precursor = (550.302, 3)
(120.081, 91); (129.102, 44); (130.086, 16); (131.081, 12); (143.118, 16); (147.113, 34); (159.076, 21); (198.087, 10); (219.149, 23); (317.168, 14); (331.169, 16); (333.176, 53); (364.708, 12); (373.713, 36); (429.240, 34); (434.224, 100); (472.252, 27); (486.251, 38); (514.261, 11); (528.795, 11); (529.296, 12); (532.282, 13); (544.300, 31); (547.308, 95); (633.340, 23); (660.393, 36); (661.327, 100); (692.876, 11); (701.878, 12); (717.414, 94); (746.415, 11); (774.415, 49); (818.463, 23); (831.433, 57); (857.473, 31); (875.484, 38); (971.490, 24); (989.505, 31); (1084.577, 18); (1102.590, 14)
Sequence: FVREELGTGLLTGEK
ID confidence: confident, 99%
Modifications: none; Theoretical neutral mass: 1647.8832 Da; Intensity explained: 91%; Backbone bonds with an ion: 11 of 14; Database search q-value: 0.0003
Peak identities: 434.224 (y4), 661.327 (b5), 547.308 (y5), 717.414 (y7), 120.081 (Imm-F), 831.433 (b7), 333.176 (y3), 774.415 (b6), 129.102 (y1-H2O), 486.251 (b9-H2O++), 875.484 (y9), 660.393 (y6), 429.240 (y9-H2O++), 147.113 (y1), 544.300 (precursor-H2O+++), 857.473 (y9-H2O), 989.505 (b9), 971.490 (b9-H2O), 219.149 (a2), 818.463 (y8), 633.340 (a5), 159.076 (internal-GT), 1084.577 (b10-H2O), 130.086 (y1-NH3), 331.169 (b5++), 1102.590 (b10), 532.282 (b4), 701.878 (y13++), 529.296 (y5-H2O), 131.081 (internal-GT-CO), 514.261 (internal-VREE), 746.415 (a6), 692.876 (y13-H2O++)

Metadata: Digestion enzyme: trypsin. Acquired on Q Exactive HF.